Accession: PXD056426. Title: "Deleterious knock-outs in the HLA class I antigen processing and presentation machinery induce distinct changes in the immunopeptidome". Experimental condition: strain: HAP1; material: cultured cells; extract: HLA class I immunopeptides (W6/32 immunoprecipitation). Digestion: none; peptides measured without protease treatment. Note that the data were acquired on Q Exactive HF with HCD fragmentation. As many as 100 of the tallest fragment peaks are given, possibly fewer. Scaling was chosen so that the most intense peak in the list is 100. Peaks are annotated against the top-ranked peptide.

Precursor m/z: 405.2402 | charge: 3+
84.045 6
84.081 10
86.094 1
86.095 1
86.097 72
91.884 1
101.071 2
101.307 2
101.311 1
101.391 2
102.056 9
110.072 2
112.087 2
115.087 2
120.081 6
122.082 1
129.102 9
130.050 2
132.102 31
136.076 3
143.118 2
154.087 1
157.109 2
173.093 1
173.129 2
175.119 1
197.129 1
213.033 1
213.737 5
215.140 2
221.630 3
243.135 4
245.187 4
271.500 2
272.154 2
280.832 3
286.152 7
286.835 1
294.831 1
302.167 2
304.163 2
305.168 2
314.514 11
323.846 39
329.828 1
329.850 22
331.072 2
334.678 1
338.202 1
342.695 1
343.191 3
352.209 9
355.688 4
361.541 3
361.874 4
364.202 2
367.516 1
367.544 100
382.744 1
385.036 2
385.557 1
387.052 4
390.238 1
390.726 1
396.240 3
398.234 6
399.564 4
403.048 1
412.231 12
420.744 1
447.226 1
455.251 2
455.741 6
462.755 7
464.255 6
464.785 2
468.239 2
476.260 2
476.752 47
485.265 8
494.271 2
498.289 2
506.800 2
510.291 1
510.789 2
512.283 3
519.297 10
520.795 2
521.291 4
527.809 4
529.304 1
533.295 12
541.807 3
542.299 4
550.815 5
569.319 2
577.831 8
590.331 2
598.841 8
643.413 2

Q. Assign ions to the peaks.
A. 132.102 is y(1) +L; 245.187 is y(2) +L; 643.413 is y(5) +RLE; 464.785 is y(7)(2+) +RE; 529.304 is y(8)(2+) +E; 286.152 is b(2) +RE; 221.630 is b(3)(2+) +R; 364.202 is b(5)(2+) +ER; 420.744 is b(6)(2+) +L; 485.265 is b(7)(2+) +E; 541.807 is b(8)(2+) +L; 520.795 is y(8)-NH3(2+); 355.688 is b(5)-NH3(2+); 412.231 is b(6)-NH3(2+); 476.260 is b(7)-H2O(2+); 476.752 is b(7)-NH3(2+); 533.295 is b(8)-NH3(2+); 399.564 is p-NH3(3+); 84.045 is immonium E-H2O; 86.097 is immonium L/I; 102.056 is immonium E; 112.087 is immonium R-NH3

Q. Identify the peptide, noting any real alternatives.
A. RERERLELL
Confidence: confident, 99%
Lower-ranked matches: nothing close

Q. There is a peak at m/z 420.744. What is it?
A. m/z 420.744 is assigned as b(6)(2+), that is, the first 6 residues (RERERL), charge 2+.

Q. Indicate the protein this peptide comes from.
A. Rho guanine nucleotide exchange factor 18 (ARHGEF18, Q6ZSZ5), residues 1132 to 1140.

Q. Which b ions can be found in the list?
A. b2, b3, b5, b6, b7 and b8.

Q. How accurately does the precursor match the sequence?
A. Theoretical m/z 405.2386; mass error +4.0 ppm.